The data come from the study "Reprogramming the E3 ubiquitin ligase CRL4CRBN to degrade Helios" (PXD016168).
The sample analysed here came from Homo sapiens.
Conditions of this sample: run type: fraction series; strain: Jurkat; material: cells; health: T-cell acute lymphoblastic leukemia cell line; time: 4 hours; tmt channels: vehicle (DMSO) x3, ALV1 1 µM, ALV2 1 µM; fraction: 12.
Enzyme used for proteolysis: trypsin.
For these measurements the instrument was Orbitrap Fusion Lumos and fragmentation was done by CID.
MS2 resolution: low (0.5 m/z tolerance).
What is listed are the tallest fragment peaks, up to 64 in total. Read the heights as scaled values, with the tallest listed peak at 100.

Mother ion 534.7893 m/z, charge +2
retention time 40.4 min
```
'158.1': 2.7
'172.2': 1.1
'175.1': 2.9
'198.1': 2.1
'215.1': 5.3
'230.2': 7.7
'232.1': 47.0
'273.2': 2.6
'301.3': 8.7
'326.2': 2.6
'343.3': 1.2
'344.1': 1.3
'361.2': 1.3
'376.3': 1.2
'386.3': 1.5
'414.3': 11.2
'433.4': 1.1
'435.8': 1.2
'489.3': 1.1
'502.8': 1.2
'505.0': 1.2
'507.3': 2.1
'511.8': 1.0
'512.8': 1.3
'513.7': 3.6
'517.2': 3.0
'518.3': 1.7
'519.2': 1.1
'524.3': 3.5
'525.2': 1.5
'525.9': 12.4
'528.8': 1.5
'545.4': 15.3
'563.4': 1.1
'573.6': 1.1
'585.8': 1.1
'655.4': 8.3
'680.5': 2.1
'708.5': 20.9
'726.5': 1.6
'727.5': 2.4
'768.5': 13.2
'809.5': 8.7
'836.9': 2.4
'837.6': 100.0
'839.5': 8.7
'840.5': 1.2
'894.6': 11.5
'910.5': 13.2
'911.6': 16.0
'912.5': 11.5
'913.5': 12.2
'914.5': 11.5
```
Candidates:
1. [TMT6plex]-ALMYEGR	99%
Precursor error: +0.4 ppm
Share of listed intensity explained: 70%
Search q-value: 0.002
Source protein: Bifunctional 3'-phosphoadenosine 5'-phosphosulfate synthase 1 (PAPSS1, O43252)
Position in protein: 327-333
Protein's organism: Homo sapiens
Cleavage: one end was not made by the enzyme
Order not shown by the fragments: none
Fragment annotation: 837.6 b5 | 232.1 y2 | 708.5 b4 | 545.4 b3 | 768.5 y6 | 525.9 prec-H2O 2+ | 894.6 b6 | 414.3 b2 | 809.5 a5 | 301.3 b1 | 655.4 y5 | 215.1 y2-NH3 | 524.3 y4 | 175.1 y1 | 158.1 y1-NH3 | 273.2 a1 | 507.3 y4-NH3 | 680.5 a4 | 525.2 y4 isotope | 361.2 y3